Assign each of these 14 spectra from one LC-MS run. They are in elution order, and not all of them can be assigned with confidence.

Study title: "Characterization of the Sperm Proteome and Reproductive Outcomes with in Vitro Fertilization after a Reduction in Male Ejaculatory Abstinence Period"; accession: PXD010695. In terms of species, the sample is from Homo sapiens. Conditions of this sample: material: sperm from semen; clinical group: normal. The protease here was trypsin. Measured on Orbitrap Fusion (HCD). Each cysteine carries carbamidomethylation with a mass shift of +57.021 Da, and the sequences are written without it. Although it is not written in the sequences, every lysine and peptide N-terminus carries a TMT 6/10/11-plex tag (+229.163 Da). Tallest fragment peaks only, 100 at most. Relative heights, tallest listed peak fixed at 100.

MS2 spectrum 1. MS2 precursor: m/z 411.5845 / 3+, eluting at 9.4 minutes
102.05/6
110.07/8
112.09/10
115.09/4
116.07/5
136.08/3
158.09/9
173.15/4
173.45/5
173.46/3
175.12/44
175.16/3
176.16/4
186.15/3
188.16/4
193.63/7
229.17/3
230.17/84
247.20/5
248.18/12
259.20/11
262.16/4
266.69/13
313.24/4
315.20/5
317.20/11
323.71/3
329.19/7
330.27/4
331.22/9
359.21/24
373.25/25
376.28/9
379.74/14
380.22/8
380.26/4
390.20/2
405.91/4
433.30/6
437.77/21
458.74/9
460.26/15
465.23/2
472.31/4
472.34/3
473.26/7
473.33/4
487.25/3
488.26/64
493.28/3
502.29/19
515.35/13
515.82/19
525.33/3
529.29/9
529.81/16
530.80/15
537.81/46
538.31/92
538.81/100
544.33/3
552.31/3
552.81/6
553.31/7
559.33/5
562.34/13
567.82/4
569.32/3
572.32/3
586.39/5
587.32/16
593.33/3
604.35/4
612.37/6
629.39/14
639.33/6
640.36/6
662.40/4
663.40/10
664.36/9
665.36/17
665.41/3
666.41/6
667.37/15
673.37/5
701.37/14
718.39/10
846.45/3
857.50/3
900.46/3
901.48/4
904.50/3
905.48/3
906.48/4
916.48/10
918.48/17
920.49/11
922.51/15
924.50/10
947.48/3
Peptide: no peptide assigned

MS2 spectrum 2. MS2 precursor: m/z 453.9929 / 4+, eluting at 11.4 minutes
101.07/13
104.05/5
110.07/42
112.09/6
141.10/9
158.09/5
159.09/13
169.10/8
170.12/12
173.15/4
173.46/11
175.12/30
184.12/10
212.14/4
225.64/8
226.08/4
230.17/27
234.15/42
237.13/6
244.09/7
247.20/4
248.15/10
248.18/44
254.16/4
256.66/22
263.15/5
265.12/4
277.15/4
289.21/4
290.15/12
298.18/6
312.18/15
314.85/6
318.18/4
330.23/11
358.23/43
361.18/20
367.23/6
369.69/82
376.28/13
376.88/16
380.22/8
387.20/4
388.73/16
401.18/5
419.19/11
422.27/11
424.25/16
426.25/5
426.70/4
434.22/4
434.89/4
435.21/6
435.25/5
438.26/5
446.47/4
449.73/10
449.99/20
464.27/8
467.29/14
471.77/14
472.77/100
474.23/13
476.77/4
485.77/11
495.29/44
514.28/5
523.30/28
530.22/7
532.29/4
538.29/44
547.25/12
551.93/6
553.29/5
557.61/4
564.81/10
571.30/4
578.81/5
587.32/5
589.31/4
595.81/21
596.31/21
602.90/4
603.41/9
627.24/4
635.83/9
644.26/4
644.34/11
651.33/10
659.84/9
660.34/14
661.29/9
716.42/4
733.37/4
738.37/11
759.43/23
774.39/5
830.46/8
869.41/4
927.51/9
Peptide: none found

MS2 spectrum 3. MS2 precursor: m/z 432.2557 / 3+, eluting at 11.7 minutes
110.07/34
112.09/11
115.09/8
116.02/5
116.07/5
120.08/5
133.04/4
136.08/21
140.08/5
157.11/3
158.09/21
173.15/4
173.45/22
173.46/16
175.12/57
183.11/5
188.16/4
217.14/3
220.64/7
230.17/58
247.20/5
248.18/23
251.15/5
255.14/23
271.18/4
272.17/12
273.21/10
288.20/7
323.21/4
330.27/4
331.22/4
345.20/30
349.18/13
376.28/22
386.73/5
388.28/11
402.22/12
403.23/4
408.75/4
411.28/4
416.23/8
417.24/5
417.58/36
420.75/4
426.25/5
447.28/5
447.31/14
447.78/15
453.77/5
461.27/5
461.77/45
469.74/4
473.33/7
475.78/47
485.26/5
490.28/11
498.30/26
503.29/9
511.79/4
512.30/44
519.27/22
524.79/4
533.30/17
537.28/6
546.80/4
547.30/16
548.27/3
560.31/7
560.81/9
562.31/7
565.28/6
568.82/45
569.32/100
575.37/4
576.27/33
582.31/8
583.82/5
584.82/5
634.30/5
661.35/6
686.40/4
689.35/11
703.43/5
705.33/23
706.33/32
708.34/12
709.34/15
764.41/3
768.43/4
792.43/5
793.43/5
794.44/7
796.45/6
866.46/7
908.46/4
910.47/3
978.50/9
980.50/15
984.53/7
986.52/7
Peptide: DGYKTPR
Assignment confidence: likely
Labelled peaks: 112.09 is imm. R-NH3, 136.08 is imm. Y, 157.11 is y1-H2O, 158.09 is y1-NH3, 175.12 is y1, 230.17 is tag ion, 255.14 is y2-NH3, 272.17 is y2, 345.20 is b1, 402.22 is b2, 426.25 is parent-H2O³⁺, 447.28 is y5²⁺, 461.77 is b4²⁺, 475.78 is y6²⁺, 503.29 is b5-H2O²⁺, 512.30 is b5²⁺, 537.28 is a3, 565.28 is b3

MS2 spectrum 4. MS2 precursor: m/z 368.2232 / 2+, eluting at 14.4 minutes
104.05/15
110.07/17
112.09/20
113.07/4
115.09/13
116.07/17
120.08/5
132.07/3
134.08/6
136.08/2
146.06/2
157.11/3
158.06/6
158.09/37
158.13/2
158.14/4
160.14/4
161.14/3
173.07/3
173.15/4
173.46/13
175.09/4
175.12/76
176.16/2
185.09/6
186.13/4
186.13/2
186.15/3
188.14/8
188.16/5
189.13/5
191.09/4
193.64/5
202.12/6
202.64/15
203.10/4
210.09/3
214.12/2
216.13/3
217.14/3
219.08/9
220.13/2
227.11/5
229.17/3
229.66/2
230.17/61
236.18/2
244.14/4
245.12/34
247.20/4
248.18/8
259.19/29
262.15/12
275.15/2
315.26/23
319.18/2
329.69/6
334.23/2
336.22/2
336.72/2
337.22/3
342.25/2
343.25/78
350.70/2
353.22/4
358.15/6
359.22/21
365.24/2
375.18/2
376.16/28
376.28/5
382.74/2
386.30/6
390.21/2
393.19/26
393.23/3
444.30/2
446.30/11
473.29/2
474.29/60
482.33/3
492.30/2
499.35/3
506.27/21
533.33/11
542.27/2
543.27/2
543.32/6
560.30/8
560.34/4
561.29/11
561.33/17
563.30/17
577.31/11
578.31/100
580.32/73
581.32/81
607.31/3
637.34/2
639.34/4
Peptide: no reliable match

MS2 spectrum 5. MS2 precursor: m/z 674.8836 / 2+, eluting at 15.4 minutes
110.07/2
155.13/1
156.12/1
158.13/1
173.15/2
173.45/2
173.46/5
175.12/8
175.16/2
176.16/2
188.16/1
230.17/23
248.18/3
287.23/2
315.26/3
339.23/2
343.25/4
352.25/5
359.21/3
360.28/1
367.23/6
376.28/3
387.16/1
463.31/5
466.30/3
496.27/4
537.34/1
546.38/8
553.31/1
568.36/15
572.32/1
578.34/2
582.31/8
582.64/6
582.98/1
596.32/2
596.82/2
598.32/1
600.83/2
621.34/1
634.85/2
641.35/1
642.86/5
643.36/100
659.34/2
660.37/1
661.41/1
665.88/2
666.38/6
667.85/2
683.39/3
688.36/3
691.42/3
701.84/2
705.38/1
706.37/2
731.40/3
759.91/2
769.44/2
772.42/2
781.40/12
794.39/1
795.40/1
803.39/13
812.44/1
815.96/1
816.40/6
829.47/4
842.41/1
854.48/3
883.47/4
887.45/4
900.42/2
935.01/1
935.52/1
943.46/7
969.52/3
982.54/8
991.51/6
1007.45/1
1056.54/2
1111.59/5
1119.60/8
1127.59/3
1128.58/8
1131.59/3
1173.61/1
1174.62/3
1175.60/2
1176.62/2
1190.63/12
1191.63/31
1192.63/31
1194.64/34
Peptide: no reliable match

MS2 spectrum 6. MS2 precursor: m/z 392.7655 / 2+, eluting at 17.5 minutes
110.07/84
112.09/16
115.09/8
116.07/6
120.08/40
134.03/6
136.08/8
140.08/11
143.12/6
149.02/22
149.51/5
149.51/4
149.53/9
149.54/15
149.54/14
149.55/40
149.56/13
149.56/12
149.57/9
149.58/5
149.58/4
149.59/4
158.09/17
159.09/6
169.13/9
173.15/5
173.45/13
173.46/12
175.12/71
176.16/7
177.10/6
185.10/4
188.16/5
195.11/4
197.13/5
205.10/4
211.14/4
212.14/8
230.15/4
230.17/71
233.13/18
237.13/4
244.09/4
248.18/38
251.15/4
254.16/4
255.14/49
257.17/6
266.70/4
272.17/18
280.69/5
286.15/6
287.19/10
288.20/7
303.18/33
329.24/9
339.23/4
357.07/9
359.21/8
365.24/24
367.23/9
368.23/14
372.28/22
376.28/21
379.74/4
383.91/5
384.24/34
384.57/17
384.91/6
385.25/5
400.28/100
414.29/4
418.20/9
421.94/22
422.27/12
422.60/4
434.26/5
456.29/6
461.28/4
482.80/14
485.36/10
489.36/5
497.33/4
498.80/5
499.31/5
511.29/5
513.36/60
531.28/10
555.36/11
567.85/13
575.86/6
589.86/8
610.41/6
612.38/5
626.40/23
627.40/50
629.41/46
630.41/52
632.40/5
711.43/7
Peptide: unidentified

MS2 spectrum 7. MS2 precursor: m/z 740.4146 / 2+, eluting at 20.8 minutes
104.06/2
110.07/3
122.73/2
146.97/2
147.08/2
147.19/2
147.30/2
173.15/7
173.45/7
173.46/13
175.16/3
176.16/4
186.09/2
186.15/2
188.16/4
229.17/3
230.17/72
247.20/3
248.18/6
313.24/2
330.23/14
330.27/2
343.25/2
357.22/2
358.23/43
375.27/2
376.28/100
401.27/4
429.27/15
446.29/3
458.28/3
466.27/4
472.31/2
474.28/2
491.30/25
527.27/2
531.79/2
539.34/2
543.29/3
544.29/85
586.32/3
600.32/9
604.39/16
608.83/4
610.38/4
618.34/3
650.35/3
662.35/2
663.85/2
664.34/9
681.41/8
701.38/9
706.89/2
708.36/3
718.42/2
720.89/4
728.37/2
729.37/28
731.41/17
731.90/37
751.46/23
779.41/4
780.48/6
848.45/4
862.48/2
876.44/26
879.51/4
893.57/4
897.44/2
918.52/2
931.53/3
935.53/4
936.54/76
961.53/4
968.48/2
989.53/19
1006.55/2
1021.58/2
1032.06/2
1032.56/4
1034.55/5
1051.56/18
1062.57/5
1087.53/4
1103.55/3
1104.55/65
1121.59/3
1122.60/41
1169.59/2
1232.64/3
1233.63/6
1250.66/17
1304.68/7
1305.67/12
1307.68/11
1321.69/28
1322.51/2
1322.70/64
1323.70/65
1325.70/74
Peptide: none found

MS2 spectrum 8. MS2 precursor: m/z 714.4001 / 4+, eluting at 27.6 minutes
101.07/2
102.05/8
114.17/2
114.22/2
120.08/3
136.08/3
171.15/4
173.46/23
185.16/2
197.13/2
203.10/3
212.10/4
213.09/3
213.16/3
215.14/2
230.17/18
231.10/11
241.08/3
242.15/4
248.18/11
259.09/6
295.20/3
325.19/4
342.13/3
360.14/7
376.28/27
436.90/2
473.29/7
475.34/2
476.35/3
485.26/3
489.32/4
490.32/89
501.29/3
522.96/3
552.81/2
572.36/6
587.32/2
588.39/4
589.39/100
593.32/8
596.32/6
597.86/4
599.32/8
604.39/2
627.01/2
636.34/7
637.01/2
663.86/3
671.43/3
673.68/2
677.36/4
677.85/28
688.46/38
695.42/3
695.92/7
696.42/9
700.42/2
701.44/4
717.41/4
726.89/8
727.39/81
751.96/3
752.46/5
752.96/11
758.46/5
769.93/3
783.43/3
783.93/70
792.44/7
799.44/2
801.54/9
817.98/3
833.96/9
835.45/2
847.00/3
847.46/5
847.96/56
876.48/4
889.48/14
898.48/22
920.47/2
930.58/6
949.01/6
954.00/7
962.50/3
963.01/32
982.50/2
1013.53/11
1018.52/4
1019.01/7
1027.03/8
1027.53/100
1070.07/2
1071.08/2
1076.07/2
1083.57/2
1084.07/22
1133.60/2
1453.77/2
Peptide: none found

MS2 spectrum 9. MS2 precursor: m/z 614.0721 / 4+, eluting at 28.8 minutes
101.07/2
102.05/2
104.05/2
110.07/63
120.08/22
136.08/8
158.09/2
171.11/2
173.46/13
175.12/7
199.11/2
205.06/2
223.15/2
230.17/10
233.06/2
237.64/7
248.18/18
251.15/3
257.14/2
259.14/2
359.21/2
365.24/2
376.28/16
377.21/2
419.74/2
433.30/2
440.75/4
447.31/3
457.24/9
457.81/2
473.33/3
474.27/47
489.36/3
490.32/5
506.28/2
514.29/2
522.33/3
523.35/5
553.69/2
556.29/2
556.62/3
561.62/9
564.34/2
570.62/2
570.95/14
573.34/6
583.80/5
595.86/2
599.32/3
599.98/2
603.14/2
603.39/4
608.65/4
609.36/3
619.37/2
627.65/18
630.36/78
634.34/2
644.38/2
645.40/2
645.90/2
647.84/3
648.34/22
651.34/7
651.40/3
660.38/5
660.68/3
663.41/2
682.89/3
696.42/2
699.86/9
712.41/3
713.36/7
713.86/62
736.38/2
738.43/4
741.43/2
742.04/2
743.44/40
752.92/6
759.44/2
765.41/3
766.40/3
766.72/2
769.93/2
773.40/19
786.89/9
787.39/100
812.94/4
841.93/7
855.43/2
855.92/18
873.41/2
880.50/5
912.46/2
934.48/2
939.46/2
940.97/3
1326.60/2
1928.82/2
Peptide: unknown

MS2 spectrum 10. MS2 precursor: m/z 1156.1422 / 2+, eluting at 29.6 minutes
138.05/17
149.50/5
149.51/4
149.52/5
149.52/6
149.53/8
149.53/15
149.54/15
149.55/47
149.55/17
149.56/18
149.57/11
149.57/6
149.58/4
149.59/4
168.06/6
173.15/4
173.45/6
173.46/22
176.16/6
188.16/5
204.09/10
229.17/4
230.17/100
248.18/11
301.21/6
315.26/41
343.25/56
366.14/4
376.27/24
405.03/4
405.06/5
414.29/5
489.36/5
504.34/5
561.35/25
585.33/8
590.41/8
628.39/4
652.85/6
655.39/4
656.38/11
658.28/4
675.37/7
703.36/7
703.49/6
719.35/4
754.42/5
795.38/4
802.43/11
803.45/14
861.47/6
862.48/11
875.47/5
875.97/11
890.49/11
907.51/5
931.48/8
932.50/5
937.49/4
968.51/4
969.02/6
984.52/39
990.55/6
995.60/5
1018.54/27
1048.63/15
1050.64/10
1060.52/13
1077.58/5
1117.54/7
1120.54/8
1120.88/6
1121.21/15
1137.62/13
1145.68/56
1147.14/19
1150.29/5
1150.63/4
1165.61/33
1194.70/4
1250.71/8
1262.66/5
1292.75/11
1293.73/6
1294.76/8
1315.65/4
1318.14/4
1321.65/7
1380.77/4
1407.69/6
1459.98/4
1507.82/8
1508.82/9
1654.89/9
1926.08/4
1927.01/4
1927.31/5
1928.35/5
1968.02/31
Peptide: no confident match

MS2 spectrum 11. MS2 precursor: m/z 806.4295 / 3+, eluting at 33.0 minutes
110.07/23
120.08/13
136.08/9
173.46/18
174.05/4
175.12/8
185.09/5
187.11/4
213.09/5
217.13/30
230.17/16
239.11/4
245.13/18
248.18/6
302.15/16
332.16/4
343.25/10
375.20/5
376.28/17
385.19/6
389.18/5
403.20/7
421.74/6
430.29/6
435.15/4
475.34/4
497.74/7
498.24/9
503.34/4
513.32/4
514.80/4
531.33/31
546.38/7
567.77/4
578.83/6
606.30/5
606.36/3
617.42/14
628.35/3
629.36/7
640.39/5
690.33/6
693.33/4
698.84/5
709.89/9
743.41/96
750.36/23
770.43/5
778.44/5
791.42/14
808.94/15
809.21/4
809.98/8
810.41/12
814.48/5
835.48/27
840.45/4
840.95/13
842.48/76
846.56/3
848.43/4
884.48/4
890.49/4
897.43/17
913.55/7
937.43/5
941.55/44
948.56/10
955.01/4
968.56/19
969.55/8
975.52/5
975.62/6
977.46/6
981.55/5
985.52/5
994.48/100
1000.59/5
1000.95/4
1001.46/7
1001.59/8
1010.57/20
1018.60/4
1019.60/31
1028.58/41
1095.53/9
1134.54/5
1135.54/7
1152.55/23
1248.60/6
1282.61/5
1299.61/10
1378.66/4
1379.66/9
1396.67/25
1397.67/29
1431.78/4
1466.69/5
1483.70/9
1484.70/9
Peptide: no reliable match

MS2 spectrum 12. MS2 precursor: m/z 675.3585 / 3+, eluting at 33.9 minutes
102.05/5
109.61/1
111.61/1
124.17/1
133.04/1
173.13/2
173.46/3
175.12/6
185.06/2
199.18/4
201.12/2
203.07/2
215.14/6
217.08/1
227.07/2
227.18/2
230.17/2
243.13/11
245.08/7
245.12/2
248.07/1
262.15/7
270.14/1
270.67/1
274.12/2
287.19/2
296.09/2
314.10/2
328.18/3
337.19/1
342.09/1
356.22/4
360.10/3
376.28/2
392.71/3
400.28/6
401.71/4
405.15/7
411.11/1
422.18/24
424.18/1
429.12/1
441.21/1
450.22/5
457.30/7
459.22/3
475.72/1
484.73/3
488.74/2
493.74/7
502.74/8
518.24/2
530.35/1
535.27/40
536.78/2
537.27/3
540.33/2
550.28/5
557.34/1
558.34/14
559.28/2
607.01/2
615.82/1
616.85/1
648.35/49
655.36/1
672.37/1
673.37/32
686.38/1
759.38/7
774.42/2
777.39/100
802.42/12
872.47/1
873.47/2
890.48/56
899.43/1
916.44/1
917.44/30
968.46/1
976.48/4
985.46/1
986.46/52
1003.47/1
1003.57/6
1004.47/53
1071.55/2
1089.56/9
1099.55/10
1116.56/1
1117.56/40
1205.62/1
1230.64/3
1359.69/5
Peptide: none found

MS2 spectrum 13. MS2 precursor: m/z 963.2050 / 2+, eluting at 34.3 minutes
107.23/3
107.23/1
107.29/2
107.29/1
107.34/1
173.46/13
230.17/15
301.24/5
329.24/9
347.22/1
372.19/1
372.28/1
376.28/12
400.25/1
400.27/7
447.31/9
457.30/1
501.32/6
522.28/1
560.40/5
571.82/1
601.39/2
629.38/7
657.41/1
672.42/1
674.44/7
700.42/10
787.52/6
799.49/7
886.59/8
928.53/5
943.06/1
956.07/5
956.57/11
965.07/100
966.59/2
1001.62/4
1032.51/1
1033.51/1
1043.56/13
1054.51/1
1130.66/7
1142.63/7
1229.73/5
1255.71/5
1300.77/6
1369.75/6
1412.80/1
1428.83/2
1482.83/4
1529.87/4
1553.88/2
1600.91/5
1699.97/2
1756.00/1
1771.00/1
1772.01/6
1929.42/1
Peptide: unassigned

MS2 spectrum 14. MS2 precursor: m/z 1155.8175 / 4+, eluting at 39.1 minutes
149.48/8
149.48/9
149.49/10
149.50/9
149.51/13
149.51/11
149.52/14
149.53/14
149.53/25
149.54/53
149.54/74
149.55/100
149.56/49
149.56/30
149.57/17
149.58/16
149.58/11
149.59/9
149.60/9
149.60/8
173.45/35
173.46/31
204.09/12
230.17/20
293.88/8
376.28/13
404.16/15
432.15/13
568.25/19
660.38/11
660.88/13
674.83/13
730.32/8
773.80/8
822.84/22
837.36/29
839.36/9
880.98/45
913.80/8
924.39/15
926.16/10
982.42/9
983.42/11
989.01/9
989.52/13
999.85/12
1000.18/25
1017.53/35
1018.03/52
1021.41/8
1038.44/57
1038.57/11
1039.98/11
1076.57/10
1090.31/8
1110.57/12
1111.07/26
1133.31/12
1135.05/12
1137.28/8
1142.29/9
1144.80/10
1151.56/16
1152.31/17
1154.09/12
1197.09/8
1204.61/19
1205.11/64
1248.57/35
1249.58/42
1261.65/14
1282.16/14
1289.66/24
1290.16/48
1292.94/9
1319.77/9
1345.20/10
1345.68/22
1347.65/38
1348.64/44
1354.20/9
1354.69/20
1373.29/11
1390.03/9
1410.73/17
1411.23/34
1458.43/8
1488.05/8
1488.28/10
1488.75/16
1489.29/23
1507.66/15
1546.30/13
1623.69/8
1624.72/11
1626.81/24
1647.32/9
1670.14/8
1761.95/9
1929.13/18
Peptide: no confident match